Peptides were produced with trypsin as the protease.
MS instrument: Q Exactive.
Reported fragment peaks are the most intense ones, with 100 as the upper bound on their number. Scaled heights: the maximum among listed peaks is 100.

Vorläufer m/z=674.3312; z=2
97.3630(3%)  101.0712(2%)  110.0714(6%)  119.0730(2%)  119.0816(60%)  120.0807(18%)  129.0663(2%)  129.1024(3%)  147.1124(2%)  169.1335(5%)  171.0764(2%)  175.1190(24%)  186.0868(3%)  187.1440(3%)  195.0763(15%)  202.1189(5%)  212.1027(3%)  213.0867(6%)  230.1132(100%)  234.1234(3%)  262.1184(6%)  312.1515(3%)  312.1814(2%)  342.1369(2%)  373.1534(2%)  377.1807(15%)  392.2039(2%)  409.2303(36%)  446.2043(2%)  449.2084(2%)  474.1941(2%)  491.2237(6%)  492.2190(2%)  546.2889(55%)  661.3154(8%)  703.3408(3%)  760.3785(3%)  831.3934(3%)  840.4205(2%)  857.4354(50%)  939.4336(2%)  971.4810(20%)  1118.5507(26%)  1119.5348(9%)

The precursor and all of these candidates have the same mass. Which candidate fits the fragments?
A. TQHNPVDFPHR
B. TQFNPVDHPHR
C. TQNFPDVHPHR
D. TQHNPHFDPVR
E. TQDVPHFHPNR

The answer is TQFNPVDHPHR, option B. b and y ions matched: 6 for A, 13 for B, 10 for C, 3 for D and 3 for E.

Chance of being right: 99%
Ions assigned: 175.1190 (y1), 312.1814 (y2), 409.2303 (y3), 546.2889 (y4), 661.3154 (y5), 760.3785 (y6), 857.4354 (y7), 971.4810 (y8), 1118.5507 (y9), 230.1132 (b2), 377.1807 (b3), 491.2237 (b4), 939.4336 (b8), 392.2039 (y3-NH3), 212.1027 (b2-H2O), 213.0867 (b2-NH3), 474.1941 (b4-NH3), 202.1189 (a2), 234.1234 (internal-FN-CO), 262.1184 (internal-FN), 101.0712 (immonium Q), 110.0714 (immonium H), 120.0807 (immonium F)